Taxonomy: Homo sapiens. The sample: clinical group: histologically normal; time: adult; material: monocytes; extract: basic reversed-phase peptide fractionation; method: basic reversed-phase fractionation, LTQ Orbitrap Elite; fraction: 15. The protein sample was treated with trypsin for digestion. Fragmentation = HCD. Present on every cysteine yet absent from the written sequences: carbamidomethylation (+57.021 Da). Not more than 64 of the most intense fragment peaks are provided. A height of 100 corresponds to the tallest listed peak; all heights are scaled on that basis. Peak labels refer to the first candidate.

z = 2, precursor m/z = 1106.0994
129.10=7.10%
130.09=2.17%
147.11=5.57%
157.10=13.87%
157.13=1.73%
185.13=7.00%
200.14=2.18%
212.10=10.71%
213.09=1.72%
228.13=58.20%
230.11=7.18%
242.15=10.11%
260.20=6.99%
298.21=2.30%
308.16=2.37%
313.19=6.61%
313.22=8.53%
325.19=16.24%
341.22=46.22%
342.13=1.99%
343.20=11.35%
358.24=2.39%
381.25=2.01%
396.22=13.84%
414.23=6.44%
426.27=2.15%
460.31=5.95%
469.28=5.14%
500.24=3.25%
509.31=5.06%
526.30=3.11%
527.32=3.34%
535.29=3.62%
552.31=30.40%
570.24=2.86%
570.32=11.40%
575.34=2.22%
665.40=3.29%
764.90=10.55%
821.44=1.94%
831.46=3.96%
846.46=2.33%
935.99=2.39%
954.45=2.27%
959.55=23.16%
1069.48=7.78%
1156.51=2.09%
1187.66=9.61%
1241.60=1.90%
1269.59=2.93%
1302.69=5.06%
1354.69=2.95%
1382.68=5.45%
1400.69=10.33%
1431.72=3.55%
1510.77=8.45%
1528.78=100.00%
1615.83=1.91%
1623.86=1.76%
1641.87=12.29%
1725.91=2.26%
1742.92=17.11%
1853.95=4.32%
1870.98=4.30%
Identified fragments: 147.11 -> y1 +K | 260.20 -> y2 +L | 460.31 -> y4 +SL | 575.34 -> y5 +D | 846.46 -> y7 +RD | 959.55 -> y8 +L | 1187.66 -> y10 +LD | 1302.69 -> y11 +D | 1431.72 -> y12 +E | 1528.78 -> y13 +P | 764.90 -> y13++ | 1641.87 -> y14 +I | 821.44 -> y14++ | 1742.92 -> y15 +T | 1870.98 -> y16 +Q | 935.99 -> y16++ | 157.10 -> b1 +[Carbamyl]-L | 228.13 -> b2 +A | 341.22 -> b3 +L | 469.28 -> b4 +Q | 570.32 -> b5 +T | 130.09 -> y1-NH3 | 1510.77 -> y13-H2O | 1623.86 -> y14-H2O | 1853.95 -> y16-NH3 | 552.31 -> b5-H2O | 665.40 -> b6-H2O | 129.10 -> a1 | 200.14 -> a2 | 313.22 -> a3 | 157.13 -> int AL-CO | 185.13 -> int AL | 212.10 -> int QT-H2O | 230.11 -> int QT | 242.15 -> int LQ | 313.19 -> int ALQ | 325.19 -> int LQT-H2O | 342.13 -> int PED | 343.20 -> int LQT | 414.23 -> int ALQT | 500.24 -> int DLRD | 570.24 -> int PEDLD
First choice: [Carbamyl]-LALQTIPEDLDLRDDSLLK
Confidence: secure, 99%
Calculated mass: 2210.1794 Da; Error: +2.2 ppm; Measured neutral mass: 2210.184 Da; Residues whose order the peaks leave open: L10-D11, R13-D14, S16-L17